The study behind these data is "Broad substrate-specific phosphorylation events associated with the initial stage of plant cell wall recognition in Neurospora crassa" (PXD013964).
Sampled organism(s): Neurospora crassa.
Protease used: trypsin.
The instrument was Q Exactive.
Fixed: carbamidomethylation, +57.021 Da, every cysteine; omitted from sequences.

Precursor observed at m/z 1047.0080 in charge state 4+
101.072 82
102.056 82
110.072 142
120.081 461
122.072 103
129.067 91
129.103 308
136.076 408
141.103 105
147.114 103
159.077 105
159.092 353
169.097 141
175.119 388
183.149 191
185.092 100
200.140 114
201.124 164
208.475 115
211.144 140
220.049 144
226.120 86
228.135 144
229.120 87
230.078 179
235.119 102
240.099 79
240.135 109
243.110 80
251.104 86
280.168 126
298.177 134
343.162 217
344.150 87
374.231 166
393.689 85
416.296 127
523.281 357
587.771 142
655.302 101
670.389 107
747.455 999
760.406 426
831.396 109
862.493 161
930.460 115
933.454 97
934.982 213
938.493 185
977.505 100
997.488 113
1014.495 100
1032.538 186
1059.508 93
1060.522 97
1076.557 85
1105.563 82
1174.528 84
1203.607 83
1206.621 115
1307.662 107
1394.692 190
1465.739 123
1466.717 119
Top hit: WPRT(ph)PIVEDYSAGNINDITSPLSLASTTQDDPAYLKR (prob. 99%)
PTMs: phosphorylation on T4
Chemical formula: C181H283N48O64P
Calculated mass: 4184.0103 Da
Precursor error: -1.8 ppm
Bonds covered: 17 of 36
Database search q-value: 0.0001
Protein: Rho GTPase activator Rga (NCU07688, V5INV2)
Species: Neurospora crassa
Order not fixed by the main ion series: W1-I6, Y10-I15, N16-I18, T19-S20, P21-L24, P32-Y34, L35-K36
Explained peaks: Q immonium = 101.072, E immonium = 102.056, internal AG = 129.067, Y immonium = 136.076, internal PA-CO = 141.103, internal SA = 159.077, W immonium = 159.092, internal PA = 169.097, y1 = 175.119, internal PI-CO = 183.149, internal SP = 185.092, y3-NH3++ = 200.140, internal LS = 201.124, internal PI = 211.144, internal NI = 228.135, internal VE = 229.120, internal ND = 230.078, internal AGN = 243.110, internal YS = 251.104, internal SPL-H2O = 280.168, internal SPL = 298.177, internal IND = 343.162, y6++ = 374.231, y3 = 416.296, b4-H3PO4 = 523.281, b9++ = 587.771, y6 = 747.455, b6 = 831.396, y7 = 862.493, b7 = 930.460, y17++ = 938.493, y8 = 977.505, y19++ = 1032.538, b8 = 1059.508, b9-H3PO4 = 1076.557, y9 = 1105.563, b9 = 1174.528, y22++ = 1203.607, y10 = 1206.621, y11 = 1307.662, y12 = 1394.692, y13 = 1465.739